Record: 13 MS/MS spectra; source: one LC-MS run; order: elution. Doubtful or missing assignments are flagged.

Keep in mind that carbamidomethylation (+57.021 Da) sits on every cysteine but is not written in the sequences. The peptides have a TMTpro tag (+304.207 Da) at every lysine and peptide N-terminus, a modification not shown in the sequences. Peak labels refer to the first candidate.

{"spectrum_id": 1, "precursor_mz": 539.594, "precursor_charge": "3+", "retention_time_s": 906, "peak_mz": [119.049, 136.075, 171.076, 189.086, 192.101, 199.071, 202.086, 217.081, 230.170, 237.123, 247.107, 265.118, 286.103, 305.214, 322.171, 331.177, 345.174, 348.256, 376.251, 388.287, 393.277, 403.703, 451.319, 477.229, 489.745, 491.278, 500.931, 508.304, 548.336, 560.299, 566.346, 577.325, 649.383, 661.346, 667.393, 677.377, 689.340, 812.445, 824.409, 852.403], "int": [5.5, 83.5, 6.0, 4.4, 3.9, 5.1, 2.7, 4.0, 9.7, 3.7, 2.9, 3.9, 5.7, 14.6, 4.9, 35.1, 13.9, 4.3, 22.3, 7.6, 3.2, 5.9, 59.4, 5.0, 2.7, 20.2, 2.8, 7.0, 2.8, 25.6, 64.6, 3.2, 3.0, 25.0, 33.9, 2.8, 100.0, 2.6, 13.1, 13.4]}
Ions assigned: 689.34 [b4-H3PO4] | 136.08 [Y immonium] | 566.35 [y2] | 451.32 [y1] | 667.39 [y3] | 560.30 [b3-H3PO4] | 376.25 [b1] | 491.28 [b2] | 305.21 [whole tag] | 852.40 [b5-H3PO4] | 199.07 [internal-TD-H2O] | 189.09 [internal-TD-CO] | 348.26 [a1] | 217.08 [internal-TD] | 265.12 [internal-YT] | 237.12 [internal-YT-CO] | 649.38 [y3-H2O] | 247.11 [internal-YT-H2O] | 548.34 [y2-H2O] | 812.45 [y4-H2O]
Interpretation: ADS(ph)EYTDK (99%)
Formula: C54[13C]14H108N11[15N]4O27P; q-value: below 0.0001; Protein: Ephrin type-B receptor 2 (EPHB2, P29323); Organism: Homo sapiens; Precursor neutral mass: 1615.760 Da

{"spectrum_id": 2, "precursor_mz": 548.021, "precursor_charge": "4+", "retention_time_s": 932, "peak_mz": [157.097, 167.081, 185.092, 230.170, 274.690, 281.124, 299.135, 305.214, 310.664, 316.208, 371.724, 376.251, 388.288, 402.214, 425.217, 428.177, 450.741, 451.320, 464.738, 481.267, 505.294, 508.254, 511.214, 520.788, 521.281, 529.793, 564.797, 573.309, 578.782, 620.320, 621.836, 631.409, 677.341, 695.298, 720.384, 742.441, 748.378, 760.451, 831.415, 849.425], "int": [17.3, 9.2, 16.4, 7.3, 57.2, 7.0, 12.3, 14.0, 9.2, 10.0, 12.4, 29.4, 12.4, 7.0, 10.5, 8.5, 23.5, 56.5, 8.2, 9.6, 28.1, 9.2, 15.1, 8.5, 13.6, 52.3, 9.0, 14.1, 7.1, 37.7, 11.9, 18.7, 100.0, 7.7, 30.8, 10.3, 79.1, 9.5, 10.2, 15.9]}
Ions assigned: 677.34 [b4] | 748.38 [b5] | 274.69 [y2++] | 451.32 [y1] | 529.79 [y7-H3PO4++] | 620.32 [b3] | 720.38 [a5] | 376.25 [b1] | 505.29 [b2] | 631.41 [y3-H3PO4] | 157.10 [internal-PS-CO] | 185.09 [internal-PS] | 849.43 [b6] | 573.31 [y8-H3PO4++] | 305.21 [whole tag] | 299.14 [internal-PSN] | 621.84 [y9-H3PO4++] | 831.42 [b6-H2O] | 316.21 [y3-H3PO4++] | 481.27 [y6-H3PO4++] | 760.45 [y4-H3PO4] | 167.08 [internal-PS-H2O] | 428.18 [internal-PSNE] | 578.78 [y7++] | 281.12 [internal-PSN-H2O]
Interpretation: AEDGATPSPSNET(ph)PK (98%)
Formula: C77[13C]14H148N19[15N]4O36P; Protein: Myristoylated alanine-rich C-kinase substrate (MARCKS, P29966); Organism: Homo sapiens; Precursor neutral mass: 2188.055 Da

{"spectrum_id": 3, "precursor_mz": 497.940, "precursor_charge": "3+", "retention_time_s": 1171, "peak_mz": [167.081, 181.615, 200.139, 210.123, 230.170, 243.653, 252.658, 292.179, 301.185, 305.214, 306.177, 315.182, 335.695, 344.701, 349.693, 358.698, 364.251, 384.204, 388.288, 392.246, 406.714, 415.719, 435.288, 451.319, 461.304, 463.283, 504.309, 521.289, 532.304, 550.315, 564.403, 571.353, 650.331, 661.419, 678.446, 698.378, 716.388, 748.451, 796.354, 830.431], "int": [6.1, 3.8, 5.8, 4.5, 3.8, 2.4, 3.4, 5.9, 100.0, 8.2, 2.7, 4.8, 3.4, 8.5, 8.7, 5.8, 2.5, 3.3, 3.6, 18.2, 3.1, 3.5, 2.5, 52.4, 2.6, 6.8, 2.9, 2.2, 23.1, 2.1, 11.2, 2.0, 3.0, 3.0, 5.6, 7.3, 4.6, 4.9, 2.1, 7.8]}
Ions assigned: 451.32 [y1] | 532.30 [b3-H3PO4] | 392.25 [b1] | 564.40 [y2] | 305.21 [whole tag] | 830.43 [b6-H3PO4] | 463.28 [b2] | 678.45 [y3] | 748.45 [y4-NH3] | 716.39 [b5-H3PO4] | 661.42 [y3-NH3] | 364.25 [a1] | 435.29 [a2] | 796.35 [b5-H2O]
Interpretation: SAS(ph)PSNIK (95%)
Formula: C49[13C]14H109N12[15N]4O22P; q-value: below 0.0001; Protein: SNF-related serine/threonine-protein kinase (SNRK, Q9NRH2); Organism: Homo sapiens; Precursor neutral mass: 1490.798 Da

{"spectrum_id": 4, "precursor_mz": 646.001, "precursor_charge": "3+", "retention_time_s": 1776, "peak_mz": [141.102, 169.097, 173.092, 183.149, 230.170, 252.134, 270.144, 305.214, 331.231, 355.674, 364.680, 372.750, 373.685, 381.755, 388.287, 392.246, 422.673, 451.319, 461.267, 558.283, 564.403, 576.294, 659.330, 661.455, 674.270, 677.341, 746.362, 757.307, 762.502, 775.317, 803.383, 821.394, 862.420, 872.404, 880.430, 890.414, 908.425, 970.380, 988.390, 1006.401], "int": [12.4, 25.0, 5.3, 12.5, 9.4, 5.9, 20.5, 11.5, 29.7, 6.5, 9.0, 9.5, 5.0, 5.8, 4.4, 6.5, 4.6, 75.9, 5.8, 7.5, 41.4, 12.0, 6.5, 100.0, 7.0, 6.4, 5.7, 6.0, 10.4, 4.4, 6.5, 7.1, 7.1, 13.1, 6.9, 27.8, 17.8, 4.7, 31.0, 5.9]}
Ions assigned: 661.46 [y3] | 451.32 [y1] | 564.40 [y2] | 988.39 [b7-H2O] | 331.23 [y3++] | 169.10 [internal-PA] | 270.14 [internal-PAT] | 908.43 [b7-H3PO4] | 141.10 [internal-PA-CO] | 576.29 [b3-H3PO4] | 305.21 [whole tag] | 762.50 [y4] | 372.75 [y4-H2O++] | 821.39 [b6-H3PO4] | 674.27 [b3] | 392.25 [b1] | 677.34 [b4-H3PO4] | 757.31 [b4-H2O] | 1006.40 [b7] | 252.13 [internal-PAT-H2O] | 461.27 [b2-H3PO4] | 381.76 [y4++] | 173.09 [internal-AT] | 775.32 [b4]
Interpretation: SS(ph)DTSGSPATPLK (95%)
Formula: C67[13C]14H137N16[15N]4O31P; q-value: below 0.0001; Protein: Amyloid beta A4 precursor protein-binding family B member 1-interacting protein (APBB1IP, Q7Z5R6); Organism: Homo sapiens; Precursor neutral mass: 1934.981 Da

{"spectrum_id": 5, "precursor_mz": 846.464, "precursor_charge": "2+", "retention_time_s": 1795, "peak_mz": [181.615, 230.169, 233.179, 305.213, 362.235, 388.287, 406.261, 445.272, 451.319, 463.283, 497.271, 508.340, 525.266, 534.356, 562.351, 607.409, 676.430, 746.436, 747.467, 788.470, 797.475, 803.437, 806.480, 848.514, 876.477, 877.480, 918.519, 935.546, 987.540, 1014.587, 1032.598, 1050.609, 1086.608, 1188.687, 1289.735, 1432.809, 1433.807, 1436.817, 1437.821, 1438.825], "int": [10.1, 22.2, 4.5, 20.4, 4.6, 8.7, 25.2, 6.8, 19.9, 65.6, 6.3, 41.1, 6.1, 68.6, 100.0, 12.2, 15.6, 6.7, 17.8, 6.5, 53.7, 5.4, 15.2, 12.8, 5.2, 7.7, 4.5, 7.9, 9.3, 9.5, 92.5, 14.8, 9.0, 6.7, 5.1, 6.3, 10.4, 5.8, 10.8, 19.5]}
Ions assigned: 562.35 [b3] | 1032.60 [y8-H3PO4] | 534.36 [a3] | 463.28 [b2] | 797.48 [parent-H3PO4++] | 508.34 [y2] | 406.26 [b1] | 305.21 [whole tag] | 451.32 [y1] | 747.47 [y5-H3PO4] | 676.43 [y4-H3PO4] | 848.51 [y6-H3PO4] | 607.41 [y3] | 987.54 [b8-H3PO4] | 1086.61 [b9-H3PO4] | 935.55 [y7-H3PO4] | 445.27 [b2-H2O] | 746.44 [b5] | 1188.69 [y10-H3PO4] | 918.52 [b7]
Interpretation: TGVPSTAS(ph)VGK (99%)
Formula: C58[13C]14H125N14[15N]4O25P; Protein: Protein ITPRID2 (ITPRID2, P28290); Organism: Homo sapiens; Precursor neutral mass: 1690.913 Da

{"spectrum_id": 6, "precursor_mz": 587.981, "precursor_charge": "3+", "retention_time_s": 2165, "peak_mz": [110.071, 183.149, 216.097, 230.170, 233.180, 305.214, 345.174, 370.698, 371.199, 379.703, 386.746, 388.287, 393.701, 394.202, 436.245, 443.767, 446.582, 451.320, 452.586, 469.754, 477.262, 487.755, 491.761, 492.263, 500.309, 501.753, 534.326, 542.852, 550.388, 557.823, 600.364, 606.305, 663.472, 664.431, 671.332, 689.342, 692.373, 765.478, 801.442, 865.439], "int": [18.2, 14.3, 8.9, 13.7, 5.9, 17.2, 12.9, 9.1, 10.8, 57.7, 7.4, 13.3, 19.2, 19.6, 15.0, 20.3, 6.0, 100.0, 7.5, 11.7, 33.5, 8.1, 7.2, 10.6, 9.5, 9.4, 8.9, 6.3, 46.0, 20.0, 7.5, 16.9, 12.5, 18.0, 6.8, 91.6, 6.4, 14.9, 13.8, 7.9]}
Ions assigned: 451.32 [y1] | 689.34 [b4-H3PO4] | 550.39 [y2] | 477.26 [b2] | 664.43 [y3] | 305.21 [whole tag] | 606.31 [b3] | 765.48 [y4] | 216.10 [internal-TN]
Interpretation: GDET(ph)PLTNVK (99%)
Formula: C61[13C]14H127N14[15N]4O27P; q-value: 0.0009; Protein: Bromodomain-containing protein 8 (BRD8, Q9H0E9); Organism: Homo sapiens; Precursor neutral mass: 1760.921 Da

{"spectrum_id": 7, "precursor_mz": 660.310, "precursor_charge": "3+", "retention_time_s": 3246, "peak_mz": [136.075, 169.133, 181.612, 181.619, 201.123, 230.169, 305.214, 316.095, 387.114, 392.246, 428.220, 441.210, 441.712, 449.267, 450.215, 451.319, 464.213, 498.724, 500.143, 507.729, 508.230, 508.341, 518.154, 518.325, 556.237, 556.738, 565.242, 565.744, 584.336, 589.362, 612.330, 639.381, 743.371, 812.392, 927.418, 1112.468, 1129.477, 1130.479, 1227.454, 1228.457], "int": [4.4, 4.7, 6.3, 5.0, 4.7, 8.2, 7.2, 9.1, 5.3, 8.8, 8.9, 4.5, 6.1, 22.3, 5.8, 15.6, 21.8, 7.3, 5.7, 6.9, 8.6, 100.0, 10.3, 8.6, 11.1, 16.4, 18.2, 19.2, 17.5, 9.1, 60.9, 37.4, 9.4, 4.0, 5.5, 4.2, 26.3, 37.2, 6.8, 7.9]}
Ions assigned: 508.34 [y2] | 612.33 [b3] | 639.38 [y3] | 1129.48 [b8-H3PO4] | 449.27 [b2] | 584.34 [a3] | 451.32 [y1] | 743.37 [b4] | 392.25 [b1] | 1228.46 [b8 M+1] | 305.21 [whole tag] | 1227.45 [b8] | 927.42 [b6-H3PO4] | 136.08 [Y immonium] | 812.39 [b5-H3PO4]
Interpretation: SGYMS(ph)DSDLMGK (95%)
Formula: C68[13C]14H134N15[15N]4O30PS2; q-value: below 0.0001; Protein: Neuron navigator 1 (NAV1, Q8NEY1); Organism: Homo sapiens; Precursor neutral mass: 1977.908 Da

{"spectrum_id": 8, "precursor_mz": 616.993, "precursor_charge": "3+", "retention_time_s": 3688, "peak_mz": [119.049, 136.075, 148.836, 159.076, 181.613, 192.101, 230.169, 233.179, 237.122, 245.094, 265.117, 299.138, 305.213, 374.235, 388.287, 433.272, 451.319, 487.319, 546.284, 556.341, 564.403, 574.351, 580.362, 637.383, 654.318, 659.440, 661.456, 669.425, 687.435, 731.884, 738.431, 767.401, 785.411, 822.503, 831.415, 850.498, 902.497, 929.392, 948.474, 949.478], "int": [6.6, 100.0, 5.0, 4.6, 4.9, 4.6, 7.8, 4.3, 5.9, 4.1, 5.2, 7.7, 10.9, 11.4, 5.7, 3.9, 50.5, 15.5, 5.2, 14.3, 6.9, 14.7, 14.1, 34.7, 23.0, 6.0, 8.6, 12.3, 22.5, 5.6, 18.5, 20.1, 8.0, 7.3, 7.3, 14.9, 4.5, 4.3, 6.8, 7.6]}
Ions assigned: 136.08 [Y immonium] | 451.32 [y1] | 637.38 [y3] | 654.32 [b3-H2O] | 687.44 [b4-H3PO4] | 767.40 [b4-H2O] | 738.43 [y4] | 487.32 [b2-H3PO4] | 850.50 [b5-H3PO4] | 574.35 [b3-H3PO4] | 580.36 [y2] | 305.21 [whole tag] | 785.41 [b4] | 949.48 [b5 M+1] | 948.47 [b5] | 237.12 [internal-YT-CO] | 265.12 [internal-YT] | 159.08 [internal-TG]
Interpretation: S(ph)ISLYYTGEK (99%)
Formula: C69[13C]14H132N13[15N]4O27P; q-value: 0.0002; Protein: Nucleolin (NCL, P19338); Organism: Homo sapiens; Precursor neutral mass: 1847.957 Da

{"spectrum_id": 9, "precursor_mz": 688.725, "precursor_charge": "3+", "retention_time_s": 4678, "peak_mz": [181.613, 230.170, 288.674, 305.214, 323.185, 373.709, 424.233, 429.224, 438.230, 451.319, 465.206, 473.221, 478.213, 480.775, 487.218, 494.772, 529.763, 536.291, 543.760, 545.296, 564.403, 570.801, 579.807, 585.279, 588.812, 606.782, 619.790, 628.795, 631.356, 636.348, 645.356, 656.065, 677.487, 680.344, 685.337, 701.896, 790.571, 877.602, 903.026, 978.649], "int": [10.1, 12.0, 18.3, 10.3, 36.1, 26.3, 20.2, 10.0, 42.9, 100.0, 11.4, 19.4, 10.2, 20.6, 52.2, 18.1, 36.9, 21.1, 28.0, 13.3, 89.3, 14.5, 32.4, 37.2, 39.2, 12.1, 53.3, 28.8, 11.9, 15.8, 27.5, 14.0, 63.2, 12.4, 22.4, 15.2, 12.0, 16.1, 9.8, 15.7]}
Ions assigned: 451.32 [y1] | 564.40 [y2] | 677.49 [y3] | 487.22 [b5++] | 438.23 [b5-H3PO4++] | 588.81 [b8-H3PO4++] | 585.28 [b7-H2O++] | 323.19 [b3-H3PO4++] | 628.80 [b8-H2O++] | 543.76 [b6++] | 373.71 [b4-H3PO4++] | 685.34 [b9-H2O++] | 288.67 [b2++] | 494.77 [b6-H3PO4++] | 877.60 [y5] | 978.65 [y6] | 701.90 [b10-H3PO4++] | 656.07 [parent-H3PO4+++] | 545.30 [b7-H3PO4++] | 790.57 [y4] | 305.21 [whole tag] | 478.21 [b5-H2O++]
Interpretation: RDS(ph)TEITSILLK (90%); RDST(ph)EITSILLK (5%)
Formula: C75[13C]14H157N18[15N]4O30P; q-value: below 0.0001; Protein: E3 ubiquitin-protein ligase HACE1 (HACE1, Q8IYU2); Organism: Homo sapiens; Precursor neutral mass: 2063.153 Da

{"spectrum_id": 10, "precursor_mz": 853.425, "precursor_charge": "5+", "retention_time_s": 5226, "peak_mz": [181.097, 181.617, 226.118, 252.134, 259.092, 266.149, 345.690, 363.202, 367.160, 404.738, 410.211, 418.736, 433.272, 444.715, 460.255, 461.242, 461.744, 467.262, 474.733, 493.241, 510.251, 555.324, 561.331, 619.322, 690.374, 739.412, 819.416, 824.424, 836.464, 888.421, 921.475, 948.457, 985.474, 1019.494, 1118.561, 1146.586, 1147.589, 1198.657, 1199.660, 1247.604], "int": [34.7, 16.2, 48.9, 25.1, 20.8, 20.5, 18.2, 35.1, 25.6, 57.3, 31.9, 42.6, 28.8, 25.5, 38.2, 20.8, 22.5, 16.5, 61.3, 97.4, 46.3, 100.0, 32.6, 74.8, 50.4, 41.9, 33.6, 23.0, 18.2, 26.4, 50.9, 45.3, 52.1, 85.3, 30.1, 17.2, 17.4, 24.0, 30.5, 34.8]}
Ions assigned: 555.32 [y5-CH4SO] | 493.24 [y9++] | 1019.49 [b6] | 619.32 [y5] | 985.47 [y9] | 921.48 [y9-CH4SO] | 690.37 [b3] | 226.12 [internal-QP] | 948.46 [b5] | 460.26 [internal-PPPPA] | 363.20 [internal-PPPA] | 1247.60 [b8] | 819.42 [b4] | 561.33 [b2] | 1118.56 [b7] | 433.27 [b1] | 888.42 [y8] | 367.16 [internal-PPGD] | 444.72 [y8++] | 252.13 [internal-PPG] | 824.42 [y8-CH4SO] | 461.74 [y9-CH4SO++ M+1] | 461.24 [y9-CH4SO++] | 259.09 [internal-EE] | 266.15 [internal-PPA] | 1147.59 [y11-CH4SO M+1] | 1146.59 [y11-CH4SO]
Interpretation: QQEEEAVELQPPPPAPLS(ph)PPPPAPTAPQPPGDPLM(ox)SR (80%); QQEEEAVELQPPPPAPLSPPPPAPT(ph)APQPPGDPLM(ox)SR (5%)
Protein: Phostensin (PPP1R18, Q6NYC8); Organism: Homo sapiens; Precursor neutral mass: 4262.089 Da

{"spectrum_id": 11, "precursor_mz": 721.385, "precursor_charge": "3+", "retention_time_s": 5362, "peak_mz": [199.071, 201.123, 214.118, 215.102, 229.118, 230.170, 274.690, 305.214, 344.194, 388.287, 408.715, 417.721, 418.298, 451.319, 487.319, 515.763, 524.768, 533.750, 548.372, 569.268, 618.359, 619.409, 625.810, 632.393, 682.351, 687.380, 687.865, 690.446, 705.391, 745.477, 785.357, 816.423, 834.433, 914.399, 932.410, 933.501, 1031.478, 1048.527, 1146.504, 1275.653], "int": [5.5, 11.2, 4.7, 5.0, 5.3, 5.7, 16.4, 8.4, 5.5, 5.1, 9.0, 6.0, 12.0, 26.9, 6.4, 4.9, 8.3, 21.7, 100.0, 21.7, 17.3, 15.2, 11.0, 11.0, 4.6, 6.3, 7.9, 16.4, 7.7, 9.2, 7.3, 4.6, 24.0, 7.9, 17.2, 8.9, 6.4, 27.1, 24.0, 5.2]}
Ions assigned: 548.37 [y2] | 1048.53 [b7-H3PO4] | 451.32 [y1] | 1146.50 [b7] | 834.43 [b5-H3PO4] | 618.36 [b3-H3PO4] | 932.41 [b5] | 274.69 [y2++] | 690.45 [y4] | 619.41 [y3] | 418.30 [b1] | 201.12 [internal-EV-CO] | 933.50 [b6-H3PO4] | 305.21 [whole tag] | 914.40 [b5-H2O] | 705.39 [b4-H3PO4] | 785.36 [b4-H2O] | 487.32 [b2-H3PO4] | 1031.48 [b6] | 229.12 [internal-EV] | 1275.65 [b9-H3PO4] | 215.10 [internal-VD] | 214.12 [internal-NV]
Interpretation: IS(ph)MSEVDLNVAAPK (98%)
Formula: C79[13C]14H159N18[15N]4O31PS; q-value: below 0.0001; Protein: Neuroblast differentiation-associated protein AHNAK (AHNAK, Q09666); Organism: Homo sapiens; Precursor neutral mass: 2161.133 Da

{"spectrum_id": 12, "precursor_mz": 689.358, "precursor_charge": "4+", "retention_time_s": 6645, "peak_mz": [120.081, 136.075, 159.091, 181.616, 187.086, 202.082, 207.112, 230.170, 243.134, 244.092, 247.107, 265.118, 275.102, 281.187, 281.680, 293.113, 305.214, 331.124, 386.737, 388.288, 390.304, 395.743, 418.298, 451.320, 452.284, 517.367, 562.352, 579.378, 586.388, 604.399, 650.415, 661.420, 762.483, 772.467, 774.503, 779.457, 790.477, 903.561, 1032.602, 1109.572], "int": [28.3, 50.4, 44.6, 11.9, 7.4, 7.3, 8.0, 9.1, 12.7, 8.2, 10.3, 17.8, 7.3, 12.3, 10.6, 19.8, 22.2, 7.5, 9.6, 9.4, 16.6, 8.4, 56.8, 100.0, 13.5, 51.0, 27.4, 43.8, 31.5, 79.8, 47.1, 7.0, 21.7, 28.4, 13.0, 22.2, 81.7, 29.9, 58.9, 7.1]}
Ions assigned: 451.32 [y1] | 790.48 [b4] | 604.40 [b3] | 1032.60 [b6] | 418.30 [b1] | 517.37 [b2] | 136.08 [Y immonium] | 650.42 [y3] | 159.09 [W immonium] | 579.38 [y2] | 586.39 [b3-H2O] | 903.56 [b5] | 772.47 [b4-H2O] | 120.08 [F immonium] | 562.35 [y2-NH3] | 305.21 [whole tag] | 779.46 [y4] | 762.48 [a4] | 293.11 [internal-EY] | 265.12 [internal-EY-CO] | 390.30 [a1] | 243.13 [internal-LE] | 281.68 [y2-NH3++] | 244.09 [internal-NE] | 331.12 [internal-SNE] | 275.10 [internal-EY-H2O] | 202.08 [internal-SN] | 1109.57 [y7]
Interpretation: IVSWLEYESSFSNEEAQK (99%)
Formula: C112[13C]14H190N24[15N]4O40; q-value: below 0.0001; Protein: Peptidyl-prolyl cis-trans isomerase FKBP4 (FKBP4, Q02790); Organism: Homo sapiens; Precursor neutral mass: 2753.403 Da

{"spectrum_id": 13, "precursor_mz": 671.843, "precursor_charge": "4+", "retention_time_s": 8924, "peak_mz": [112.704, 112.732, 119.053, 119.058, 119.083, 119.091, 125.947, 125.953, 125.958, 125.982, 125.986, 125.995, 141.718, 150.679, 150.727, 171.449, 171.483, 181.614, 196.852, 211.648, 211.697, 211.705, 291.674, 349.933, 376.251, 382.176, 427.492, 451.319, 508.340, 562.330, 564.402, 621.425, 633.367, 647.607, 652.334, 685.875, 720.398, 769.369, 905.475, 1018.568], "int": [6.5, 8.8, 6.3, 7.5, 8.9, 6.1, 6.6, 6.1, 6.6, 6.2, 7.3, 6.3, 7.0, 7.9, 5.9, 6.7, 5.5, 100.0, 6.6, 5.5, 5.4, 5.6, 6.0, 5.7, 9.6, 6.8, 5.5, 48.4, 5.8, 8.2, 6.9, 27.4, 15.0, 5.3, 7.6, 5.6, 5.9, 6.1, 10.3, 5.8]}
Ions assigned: 451.32 [y1] | 621.43 [y3] | 633.37 [b3] | 905.48 [b6] | 376.25 [b1] | 562.33 [b2] | 564.40 [y2] | 720.40 [b4] | 1018.57 [b7]
Interpretation: AWASGQLS(ph)TDITTSEMGLK (50%); AWASGQLST(ph)DITTSEMGLK (25%); AWASGQLSTDITTS(ph)EMGLK (10%); AWASGQLSTDIT(ph)TSEMGLK (5%)
Protein: Rho GTPase-activating protein 29 (ARHGAP29, Q52LW3); Organism: Homo sapiens; Precursor neutral mass: 2683.343 Da

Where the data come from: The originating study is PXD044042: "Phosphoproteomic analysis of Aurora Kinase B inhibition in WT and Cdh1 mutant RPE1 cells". Sample: Homo sapiens. The study asks how inhibition of Aurora kinase B with barasertib changes protein phosphorylation in wild-type and Cdh1 mutant RPE1 cells. Conditions were multiplexed with TMT16 labelling, and phosphopeptides were enriched and analysed; both runs hold the pooled labelled mix. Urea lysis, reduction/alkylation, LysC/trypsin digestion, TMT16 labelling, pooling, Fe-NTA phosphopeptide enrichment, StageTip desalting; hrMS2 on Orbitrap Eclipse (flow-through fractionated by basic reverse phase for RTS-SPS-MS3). Sample details: strain: RPE1; material: cells; tmt mix: wild type and Cdh1 mutant, barasertib and untreated. The protease here was trypsin. Instrument: Orbitrap Eclipse (fragmentation by HCD).